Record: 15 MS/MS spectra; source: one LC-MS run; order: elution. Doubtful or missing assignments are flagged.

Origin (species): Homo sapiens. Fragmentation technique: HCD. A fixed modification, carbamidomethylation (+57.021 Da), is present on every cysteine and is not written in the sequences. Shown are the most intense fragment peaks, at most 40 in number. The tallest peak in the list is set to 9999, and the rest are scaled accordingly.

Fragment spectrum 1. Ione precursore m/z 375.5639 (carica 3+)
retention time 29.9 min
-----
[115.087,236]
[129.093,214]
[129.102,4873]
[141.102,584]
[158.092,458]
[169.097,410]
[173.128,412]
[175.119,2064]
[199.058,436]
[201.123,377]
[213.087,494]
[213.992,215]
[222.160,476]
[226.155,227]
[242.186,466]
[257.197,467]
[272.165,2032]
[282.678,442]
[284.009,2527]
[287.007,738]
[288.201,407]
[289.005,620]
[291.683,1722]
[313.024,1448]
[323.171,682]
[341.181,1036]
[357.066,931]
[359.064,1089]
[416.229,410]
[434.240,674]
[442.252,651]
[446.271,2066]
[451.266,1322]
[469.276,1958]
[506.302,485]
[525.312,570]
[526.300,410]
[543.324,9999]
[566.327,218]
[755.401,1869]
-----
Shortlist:
- LKKPDPASLR, very high, 99%
Protein's organism: Homo sapiens
Explained peaks: {"141.10": "internal PA-CO", "158.09": "y1-NH3", "169.10": "internal PA", "173.13": "internal SL-CO", "175.12": "y1", "201.12": "internal SL", "213.09": "internal PD", "226.16": "internal KP", "242.19": "b2", "257.20": "internal KK", "272.17": "y5++", "282.68": "b5-H2O++", "288.20": "y2", "291.68": "b5++", "341.18": "internal KPD", "442.25": "y8++", "446.27": "y4", "469.28": "internal KKPD", "506.30": "y9++", "525.31": "y5-H2O", "526.30": "y5-NH3", "543.32": "y5", "755.40": "y7"}

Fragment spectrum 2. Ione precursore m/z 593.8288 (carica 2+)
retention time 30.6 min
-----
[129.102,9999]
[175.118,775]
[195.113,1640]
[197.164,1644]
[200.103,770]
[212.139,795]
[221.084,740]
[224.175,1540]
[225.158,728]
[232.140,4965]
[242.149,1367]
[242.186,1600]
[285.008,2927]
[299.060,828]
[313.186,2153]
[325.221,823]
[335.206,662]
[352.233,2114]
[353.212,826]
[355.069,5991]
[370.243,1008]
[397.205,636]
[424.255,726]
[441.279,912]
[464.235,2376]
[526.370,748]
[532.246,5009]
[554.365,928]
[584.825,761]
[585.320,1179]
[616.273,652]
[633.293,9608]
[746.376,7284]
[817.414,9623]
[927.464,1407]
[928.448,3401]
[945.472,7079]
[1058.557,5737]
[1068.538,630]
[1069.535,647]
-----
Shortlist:
- KLQALTGNEGR, very high, 99%
Protein's organism: Homo sapiens
Explained peaks: {"175.12": "y1", "200.10": "internal QA", "224.18": "b2-H2O", "225.16": "b2-NH3", "232.14": "y2", "242.15": "internal LQ", "242.19": "b2", "313.19": "internal LQA", "352.23": "b3-H2O", "370.24": "b3", "424.26": "b4-NH3", "441.28": "b4", "464.24": "y9-H2O++", "526.37": "a5", "532.25": "y5", "554.37": "b5", "584.83": "precursor-H2O++", "585.32": "precursor-NH3++", "616.27": "y6-NH3", "633.29": "y6", "746.38": "y7", "817.41": "y8", "927.46": "y9-H2O", "928.45": "y9-NH3", "945.47": "y9", "1058.56": "y10"}

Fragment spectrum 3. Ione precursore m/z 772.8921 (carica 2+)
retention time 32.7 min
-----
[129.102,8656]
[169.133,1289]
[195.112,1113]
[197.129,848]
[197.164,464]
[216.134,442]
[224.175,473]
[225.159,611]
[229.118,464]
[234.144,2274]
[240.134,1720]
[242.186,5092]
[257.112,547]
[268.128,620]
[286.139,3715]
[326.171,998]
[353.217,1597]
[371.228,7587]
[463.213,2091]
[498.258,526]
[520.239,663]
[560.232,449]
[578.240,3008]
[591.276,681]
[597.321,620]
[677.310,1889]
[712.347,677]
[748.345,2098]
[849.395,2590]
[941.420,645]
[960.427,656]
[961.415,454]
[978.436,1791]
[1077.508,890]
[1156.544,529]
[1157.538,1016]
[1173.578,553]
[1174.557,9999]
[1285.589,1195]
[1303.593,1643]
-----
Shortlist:
- LKEPVETAVDNN(deam)SK, moderate, 70%
- LKEPVETAVDN(deam)NSK, very low, 30%
These differ only in where the modification sits.
Protein's organism: Homo sapiens
Explained peaks (first sequence): {"129.10": "y1-H2O", "169.13": "internal PV-CO", "197.13": "internal PV", "216.13": "y2-H2O", "224.18": "b2-H2O", "225.16": "b2-NH3", "229.12": "internal VE", "234.14": "y2", "242.19": "b2", "286.14": "internal AVD", "326.17": "internal EPV", "353.22": "b3-H2O", "371.23": "b3", "463.21": "y4", "498.26": "internal PVETA", "560.23": "y5-H2O", "578.24": "y5", "597.32": "internal PVETAV", "677.31": "y6", "748.35": "y7", "849.40": "y8", "960.43": "y9-H2O", "961.42": "y9-NH3", "978.44": "y9", "1077.51": "y10", "1156.54": "y11-H2O", "1157.54": "y11-NH3", "1174.56": "y11", "1285.59": "y12-H2O", "1303.59": "y12"}

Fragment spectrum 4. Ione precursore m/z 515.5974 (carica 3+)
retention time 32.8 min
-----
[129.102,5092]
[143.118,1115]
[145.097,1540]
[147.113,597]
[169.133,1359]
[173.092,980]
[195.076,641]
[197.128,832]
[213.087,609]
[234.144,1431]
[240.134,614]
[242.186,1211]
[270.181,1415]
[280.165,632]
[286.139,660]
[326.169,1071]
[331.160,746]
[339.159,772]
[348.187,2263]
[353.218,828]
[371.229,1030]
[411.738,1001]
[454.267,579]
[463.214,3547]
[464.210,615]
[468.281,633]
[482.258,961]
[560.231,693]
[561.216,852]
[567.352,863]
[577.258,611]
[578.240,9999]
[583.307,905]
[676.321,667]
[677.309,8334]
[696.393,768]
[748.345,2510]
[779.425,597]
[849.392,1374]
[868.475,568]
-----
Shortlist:
- LKEPVETAVDN(deam)NSK, high, 95%
Protein's organism: Homo sapiens
Explained peaks: {"129.10": "y1-H2O", "145.10": "internal TA-CO", "147.11": "y1", "169.13": "internal PV-CO", "173.09": "internal TA", "197.13": "internal PV", "234.14": "y2", "242.19": "b2", "286.14": "internal AVD", "326.17": "internal EPV", "331.16": "y3-NH3", "339.16": "y6++", "348.19": "y3", "353.22": "b3-H2O", "371.23": "b3", "454.27": "internal KEPV", "463.21": "y4", "468.28": "b4", "560.23": "y5-H2O", "561.22": "y5-NH3", "567.35": "b5", "578.24": "y5", "677.31": "y6", "696.39": "b6", "748.35": "y7", "779.43": "b7-H2O", "849.39": "y8", "868.48": "b8"}

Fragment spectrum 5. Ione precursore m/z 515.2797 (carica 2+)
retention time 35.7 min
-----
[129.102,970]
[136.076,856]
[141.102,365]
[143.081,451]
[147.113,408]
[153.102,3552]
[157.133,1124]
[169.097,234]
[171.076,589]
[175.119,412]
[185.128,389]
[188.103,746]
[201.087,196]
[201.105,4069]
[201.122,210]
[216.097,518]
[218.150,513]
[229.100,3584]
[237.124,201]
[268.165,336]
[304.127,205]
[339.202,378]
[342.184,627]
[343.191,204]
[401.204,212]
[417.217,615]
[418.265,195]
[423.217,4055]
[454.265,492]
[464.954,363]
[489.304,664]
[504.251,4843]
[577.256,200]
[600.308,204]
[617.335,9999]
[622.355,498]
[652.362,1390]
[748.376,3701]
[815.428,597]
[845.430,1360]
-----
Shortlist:
- LAPMISNQR, very high, 99%
Protein's organism: Homo sapiens
Explained peaks: {"141.10": "internal AP-CO", "157.13": "a2", "169.10": "internal AP", "175.12": "y1", "185.13": "b2", "201.11": "internal PM-CO", "201.12": "internal IS", "229.10": "internal PM", "342.18": "internal PMI", "417.22": "y3", "423.22": "y7++", "504.25": "y4", "600.31": "y5-NH3", "617.34": "y5", "748.38": "y6", "845.43": "y7"}

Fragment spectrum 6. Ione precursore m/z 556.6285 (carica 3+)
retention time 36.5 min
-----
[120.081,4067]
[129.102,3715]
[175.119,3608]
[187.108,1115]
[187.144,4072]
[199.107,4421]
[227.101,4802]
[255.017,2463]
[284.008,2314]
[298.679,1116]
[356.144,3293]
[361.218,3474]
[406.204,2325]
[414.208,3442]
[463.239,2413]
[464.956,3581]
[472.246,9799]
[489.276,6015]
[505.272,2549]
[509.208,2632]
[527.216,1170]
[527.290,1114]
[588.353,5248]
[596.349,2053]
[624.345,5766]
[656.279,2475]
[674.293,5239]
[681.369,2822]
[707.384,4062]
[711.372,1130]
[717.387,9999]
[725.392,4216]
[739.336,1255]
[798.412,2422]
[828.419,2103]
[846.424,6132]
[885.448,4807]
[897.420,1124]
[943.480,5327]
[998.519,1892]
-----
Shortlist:
- QREPLTPEEVQSVR, very high, 99%
Protein's organism: Homo sapiens
Explained peaks: {"175.12": "y1", "187.11": "internal SV", "199.11": "internal TP", "227.10": "internal EP", "356.14": "internal PEE", "361.22": "y3", "414.21": "b3", "463.24": "y8-H2O++", "472.25": "y8++", "489.28": "y4", "596.35": "a5", "624.35": "b5", "707.38": "b6-H2O", "717.39": "y6", "725.39": "b6", "828.42": "y7-H2O", "846.42": "y7", "943.48": "y8"}

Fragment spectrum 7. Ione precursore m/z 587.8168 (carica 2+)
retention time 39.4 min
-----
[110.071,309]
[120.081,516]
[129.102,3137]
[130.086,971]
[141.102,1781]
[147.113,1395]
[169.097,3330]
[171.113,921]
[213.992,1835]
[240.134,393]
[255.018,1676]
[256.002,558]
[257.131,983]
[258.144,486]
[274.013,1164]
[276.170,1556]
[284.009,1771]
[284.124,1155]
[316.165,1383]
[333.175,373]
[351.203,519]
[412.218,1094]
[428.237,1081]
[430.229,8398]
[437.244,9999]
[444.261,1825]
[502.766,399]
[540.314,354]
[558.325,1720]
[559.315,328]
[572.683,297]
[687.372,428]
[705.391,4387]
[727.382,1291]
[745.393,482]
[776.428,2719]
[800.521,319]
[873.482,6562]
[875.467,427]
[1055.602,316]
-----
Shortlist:
- LGMPAFKPGEK, very high, 99%
Protein's organism: Homo sapiens
Explained peaks: {"120.08": "immonium F", "129.10": "y1-H2O", "130.09": "y1-NH3", "141.10": "internal PA-CO", "147.11": "y1", "169.10": "internal PA", "171.11": "b2", "258.14": "y2-H2O", "276.17": "internal FK", "284.12": "internal PGE", "316.17": "internal PAF", "333.18": "y3", "412.22": "y4-H2O", "428.24": "y8-H2O++", "430.23": "y4", "437.24": "y8++", "444.26": "internal PAFK", "502.77": "y9++", "540.31": "y5-H2O", "558.33": "y5", "705.39": "y6", "776.43": "y7", "873.48": "y8"}

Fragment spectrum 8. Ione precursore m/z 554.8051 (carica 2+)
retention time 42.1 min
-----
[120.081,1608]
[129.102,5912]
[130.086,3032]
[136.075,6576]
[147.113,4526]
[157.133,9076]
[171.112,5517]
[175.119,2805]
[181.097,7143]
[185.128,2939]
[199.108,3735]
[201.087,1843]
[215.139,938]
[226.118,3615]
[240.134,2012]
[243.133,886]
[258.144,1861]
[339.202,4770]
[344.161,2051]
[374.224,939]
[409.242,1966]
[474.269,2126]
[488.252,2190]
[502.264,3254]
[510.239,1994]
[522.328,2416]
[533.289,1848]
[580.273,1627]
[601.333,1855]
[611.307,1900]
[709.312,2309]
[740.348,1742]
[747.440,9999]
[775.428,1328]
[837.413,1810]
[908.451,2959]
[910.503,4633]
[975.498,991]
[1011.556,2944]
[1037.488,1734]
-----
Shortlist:
- PTYPQLYVK, very high, 99%
Protein's organism: Homo sapiens
Explained peaks: {"129.10": "y1-H2O", "130.09": "y1-NH3", "136.08": "immonium Y", "147.11": "y1", "171.11": "a2", "181.10": "b2-H2O", "199.11": "b2", "226.12": "internal PQ", "339.20": "internal PQL", "344.16": "b3-H2O", "374.22": "y6++", "409.24": "y3", "502.26": "internal YPQL", "522.33": "y4", "601.33": "internal PQLYV", "747.44": "y6", "910.50": "y7", "1011.56": "y8"}

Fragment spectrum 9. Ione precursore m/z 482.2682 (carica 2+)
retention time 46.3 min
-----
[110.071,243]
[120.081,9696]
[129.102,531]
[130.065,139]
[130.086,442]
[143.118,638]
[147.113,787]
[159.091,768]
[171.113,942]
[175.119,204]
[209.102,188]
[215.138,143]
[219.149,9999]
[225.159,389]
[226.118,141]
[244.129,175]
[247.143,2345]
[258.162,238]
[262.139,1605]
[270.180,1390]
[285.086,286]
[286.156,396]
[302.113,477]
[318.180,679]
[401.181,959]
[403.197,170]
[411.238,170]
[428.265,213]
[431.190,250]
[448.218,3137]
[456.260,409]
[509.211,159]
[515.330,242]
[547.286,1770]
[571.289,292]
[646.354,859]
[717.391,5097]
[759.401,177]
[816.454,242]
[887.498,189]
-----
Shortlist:
- FVAVVWDK, very high, 99%
Protein's organism: Homo sapiens
Explained peaks: {"120.08": "immonium F", "129.10": "y1-H2O", "130.09": "y1-NH3", "143.12": "internal VA-CO", "147.11": "y1", "159.09": "immonium W", "171.11": "internal VA", "219.15": "a2", "244.13": "y2-H2O", "247.14": "b2", "262.14": "y2", "270.18": "internal VAV", "286.16": "internal VW", "302.11": "internal WD", "318.18": "b3", "401.18": "internal VWD", "431.19": "y3-NH3", "448.22": "y3", "456.26": "internal AVVW", "547.29": "y4", "646.35": "y5", "717.39": "y6", "816.45": "y7"}

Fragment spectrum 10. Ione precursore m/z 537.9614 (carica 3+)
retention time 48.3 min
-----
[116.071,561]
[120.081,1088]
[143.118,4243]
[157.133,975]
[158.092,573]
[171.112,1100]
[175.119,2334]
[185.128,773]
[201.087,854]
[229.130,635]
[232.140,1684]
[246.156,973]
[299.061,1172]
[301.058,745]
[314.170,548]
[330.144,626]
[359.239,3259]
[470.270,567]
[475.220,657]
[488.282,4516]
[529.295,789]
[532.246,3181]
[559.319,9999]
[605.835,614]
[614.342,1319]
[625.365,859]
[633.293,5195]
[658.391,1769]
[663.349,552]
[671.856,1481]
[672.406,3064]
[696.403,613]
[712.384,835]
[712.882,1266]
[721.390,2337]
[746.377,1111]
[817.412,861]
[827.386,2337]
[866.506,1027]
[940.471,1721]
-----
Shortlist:
- STTLHSAEILAEIAR, very high, 99%
Protein's organism: Homo sapiens
Explained peaks: {"157.13": "internal LA-CO", "158.09": "y1-NH3", "175.12": "y1", "185.13": "internal LA", "201.09": "internal AE", "229.13": "y2-NH3", "246.16": "y2", "314.17": "internal AEI", "359.24": "y3", "470.27": "y4-H2O", "488.28": "y4", "559.32": "y5", "672.41": "y6", "827.39": "b8", "940.47": "b9"}

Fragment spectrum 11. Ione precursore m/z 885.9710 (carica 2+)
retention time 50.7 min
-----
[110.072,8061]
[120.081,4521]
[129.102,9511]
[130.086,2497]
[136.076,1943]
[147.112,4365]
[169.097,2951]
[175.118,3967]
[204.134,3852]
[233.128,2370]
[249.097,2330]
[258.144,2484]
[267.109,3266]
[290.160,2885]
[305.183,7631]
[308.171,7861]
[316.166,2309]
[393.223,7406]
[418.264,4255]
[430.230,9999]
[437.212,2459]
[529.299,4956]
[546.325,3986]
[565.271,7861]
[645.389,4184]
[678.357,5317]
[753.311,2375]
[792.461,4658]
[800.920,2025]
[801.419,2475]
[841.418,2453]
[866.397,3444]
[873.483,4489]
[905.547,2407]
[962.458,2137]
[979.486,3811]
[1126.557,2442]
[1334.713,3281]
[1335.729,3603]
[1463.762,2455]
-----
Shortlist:
- LGHESDNLLFVQITGK, very high, 99%
Protein's organism: Homo sapiens
Explained peaks: {"110.07": "immonium H", "120.08": "immonium F", "129.10": "y1-H2O", "130.09": "y1-NH3", "147.11": "y1", "204.13": "y2", "249.10": "internal HE-H2O", "267.11": "internal HE", "290.16": "b3-H2O", "305.18": "y3", "308.17": "b3", "418.26": "y4", "437.21": "b4", "529.30": "y5-NH3", "546.33": "y5", "645.39": "y6", "753.31": "b7", "792.46": "y7", "800.92": "y14++", "801.42": "y14++ isotope", "866.40": "b8", "905.55": "y8", "962.46": "b9-NH3", "979.49": "b9", "1126.56": "b10", "1334.71": "y12", "1463.76": "y13"}

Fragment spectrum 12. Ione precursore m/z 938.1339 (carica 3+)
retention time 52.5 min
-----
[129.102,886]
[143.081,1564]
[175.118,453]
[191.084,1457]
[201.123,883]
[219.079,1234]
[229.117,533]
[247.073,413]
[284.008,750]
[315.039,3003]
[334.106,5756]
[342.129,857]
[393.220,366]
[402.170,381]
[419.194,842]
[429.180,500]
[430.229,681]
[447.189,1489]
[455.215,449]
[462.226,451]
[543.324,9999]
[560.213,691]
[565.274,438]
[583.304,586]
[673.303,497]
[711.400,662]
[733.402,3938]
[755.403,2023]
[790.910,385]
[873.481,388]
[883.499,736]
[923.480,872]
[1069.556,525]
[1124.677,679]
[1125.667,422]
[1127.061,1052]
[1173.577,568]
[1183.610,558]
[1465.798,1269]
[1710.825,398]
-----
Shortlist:
- SMDLIDSDELLDPEDLKKPDPASLR, very high, 99%
Protein's organism: Homo sapiens
Explained peaks: {"175.12": "y1", "191.08": "a2", "201.12": "internal SL", "219.08": "b2", "229.12": "internal DL", "247.07": "internal MD", "334.11": "b3", "342.13": "internal DPE", "419.19": "a4", "429.18": "b4-H2O", "447.19": "b4", "455.22": "internal LDPE", "543.32": "y5", "583.30": "internal PEDLK", "711.40": "internal PEDLKK", "733.40": "y13++", "755.40": "y7", "790.91": "y14++", "883.50": "y8", "1069.56": "y19++", "1124.68": "y10", "1127.06": "y20++", "1183.61": "y21++", "1465.80": "y13"}

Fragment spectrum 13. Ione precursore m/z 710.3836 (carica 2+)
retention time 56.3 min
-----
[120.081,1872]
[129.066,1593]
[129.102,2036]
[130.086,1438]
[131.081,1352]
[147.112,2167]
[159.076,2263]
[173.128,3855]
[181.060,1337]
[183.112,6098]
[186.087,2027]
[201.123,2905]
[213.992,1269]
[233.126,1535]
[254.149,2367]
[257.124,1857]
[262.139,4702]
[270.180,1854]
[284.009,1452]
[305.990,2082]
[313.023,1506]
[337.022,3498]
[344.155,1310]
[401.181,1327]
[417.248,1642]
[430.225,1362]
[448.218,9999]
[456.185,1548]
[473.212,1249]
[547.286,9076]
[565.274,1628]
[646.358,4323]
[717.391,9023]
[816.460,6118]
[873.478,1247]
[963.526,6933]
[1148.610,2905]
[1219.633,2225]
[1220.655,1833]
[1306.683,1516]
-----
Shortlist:
- ISAGQFVAVVWDK, very high, 99%
Protein's organism: Homo sapiens
Explained peaks: {"120.08": "immonium F", "129.07": "internal AG", "129.10": "y1-H2O", "130.09": "y1-NH3", "131.08": "internal SA-CO", "147.11": "y1", "159.08": "internal SA", "173.13": "a2", "183.11": "b2-H2O", "186.09": "internal GQ", "201.12": "b2", "254.15": "b3-H2O", "257.12": "internal AGQ", "262.14": "y2", "270.18": "internal VAV", "344.16": "internal SAGQ", "401.18": "internal VWD", "417.25": "internal FVAV", "448.22": "y3", "547.29": "y4", "646.36": "y5", "717.39": "y6", "816.46": "y7", "873.48": "b9", "963.53": "y8", "1148.61": "y10", "1219.63": "y11", "1306.68": "y12"}

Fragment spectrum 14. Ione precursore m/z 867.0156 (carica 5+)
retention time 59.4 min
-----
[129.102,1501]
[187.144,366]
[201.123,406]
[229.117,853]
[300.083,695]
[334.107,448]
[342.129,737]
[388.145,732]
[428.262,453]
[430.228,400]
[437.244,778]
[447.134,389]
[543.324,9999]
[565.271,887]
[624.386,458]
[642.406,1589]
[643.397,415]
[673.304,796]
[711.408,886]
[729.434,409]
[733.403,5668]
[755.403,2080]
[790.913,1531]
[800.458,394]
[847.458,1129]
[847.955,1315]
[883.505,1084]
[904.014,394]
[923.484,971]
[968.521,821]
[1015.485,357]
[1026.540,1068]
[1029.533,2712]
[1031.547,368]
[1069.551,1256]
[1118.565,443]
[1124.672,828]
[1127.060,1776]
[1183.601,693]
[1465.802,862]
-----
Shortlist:
- KLWTLSANDMEDDSMDLIDSDELLDPEDLKKPDPASLR, high, 90%
Protein's organism: Homo sapiens
Explained peaks: {"201.12": "internal LS", "229.12": "internal DL", "334.11": "internal DSM", "342.13": "internal DPE", "388.15": "internal SAND", "428.26": "b3", "447.13": "internal EDDS", "543.32": "y5", "624.39": "b5-H2O", "642.41": "b5", "711.41": "b6-H2O", "729.43": "b6", "733.40": "y13++", "755.40": "y7", "790.91": "y14++", "800.46": "b7", "847.46": "y15++", "847.96": "y15++ isotope", "883.51": "y8", "904.01": "y16++", "968.52": "y17++", "1029.53": "b9", "1069.55": "y19++", "1118.57": "y20-NH3++", "1124.67": "y10", "1127.06": "y20++", "1183.60": "y21++", "1465.80": "y13"}

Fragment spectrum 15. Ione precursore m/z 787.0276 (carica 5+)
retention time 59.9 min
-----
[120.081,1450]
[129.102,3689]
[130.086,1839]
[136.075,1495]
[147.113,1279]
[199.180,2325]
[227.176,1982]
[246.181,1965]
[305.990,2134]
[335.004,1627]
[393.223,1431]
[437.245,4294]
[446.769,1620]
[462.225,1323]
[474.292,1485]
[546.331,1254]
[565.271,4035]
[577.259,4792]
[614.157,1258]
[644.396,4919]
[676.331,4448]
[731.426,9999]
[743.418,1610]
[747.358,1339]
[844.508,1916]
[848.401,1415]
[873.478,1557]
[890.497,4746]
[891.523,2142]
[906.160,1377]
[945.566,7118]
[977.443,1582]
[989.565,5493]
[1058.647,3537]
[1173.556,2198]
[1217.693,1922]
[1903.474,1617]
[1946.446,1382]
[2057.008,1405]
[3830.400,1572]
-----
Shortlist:
- (ac)-LFLKEPVETAVDNNSKVKTASKLCSALTLSGLVEVK, low, 60%
- other, low, 40%
Explained peaks: {"120.08": "immonium F", "129.10": "y1-H2O", "130.09": "y1-NH3", "147.11": "y1", "246.18": "y2", "474.29": "y4", "644.40": "y6", "731.43": "y7", "844.51": "y8", "945.57": "y9", "1058.65": "y10"}